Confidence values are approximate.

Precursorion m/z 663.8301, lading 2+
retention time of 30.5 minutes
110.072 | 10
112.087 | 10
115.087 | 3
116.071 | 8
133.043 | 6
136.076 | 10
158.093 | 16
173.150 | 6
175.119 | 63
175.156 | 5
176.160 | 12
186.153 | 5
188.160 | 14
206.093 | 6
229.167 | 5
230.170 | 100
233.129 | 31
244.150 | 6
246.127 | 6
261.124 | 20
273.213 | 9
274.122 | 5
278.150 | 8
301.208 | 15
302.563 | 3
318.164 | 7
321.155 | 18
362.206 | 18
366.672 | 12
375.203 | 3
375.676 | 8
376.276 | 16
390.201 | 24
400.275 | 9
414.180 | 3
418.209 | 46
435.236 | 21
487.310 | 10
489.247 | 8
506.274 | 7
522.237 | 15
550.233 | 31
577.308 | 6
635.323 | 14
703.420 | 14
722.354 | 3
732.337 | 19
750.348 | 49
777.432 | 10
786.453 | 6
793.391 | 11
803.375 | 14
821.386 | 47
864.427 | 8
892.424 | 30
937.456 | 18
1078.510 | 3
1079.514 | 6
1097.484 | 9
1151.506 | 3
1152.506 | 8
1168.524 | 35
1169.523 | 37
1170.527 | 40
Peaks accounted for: tag ion = 230.170, y1 = 175.119, b4 = 750.348, b5 = 821.386, y3-17 = 418.209, int(PY-28) = 233.129, b2 = 550.233, b6 = 892.424, b1 = 390.201, y3 = 435.236, int(PY) = 261.124, b4-18 = 732.337, y2-17 = 321.155, y8 = 937.456, a1 = 362.206, y1-17 = 158.093, a2 = 522.237, b5-18 = 803.375, a3 = 635.323, a5 = 793.391, imm R-17 = 112.087, y7 = 777.432, imm Y = 136.076, y4-17 = 489.247, a6 = 864.427, y4 = 506.274, y5 = 577.308, int(C[+57.0215]I-28) = 246.127, imm C(cam) = 133.043, int(C[+57.0215]I) = 274.122, a4 = 722.354
Leading candidate: [+229.1629]-C[+57.0215]C[+57.0215]ISAAPYR, confident, 99%
Elemental formula: C53[13C]4H92N15[15N]O16S2
Calculated monoisotopic mass: 1325.6423 Da
Share of listed intensity explained: 67%
Cleavages seen: 6 of 8
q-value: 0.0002

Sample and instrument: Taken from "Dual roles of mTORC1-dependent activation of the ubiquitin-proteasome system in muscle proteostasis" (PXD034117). Organism(s): Mus musculus. Recorded for this sample: material: skeletal muscle. The peptides come from proteins digested with trypsin. Note that the instrument was Q Exactive HF.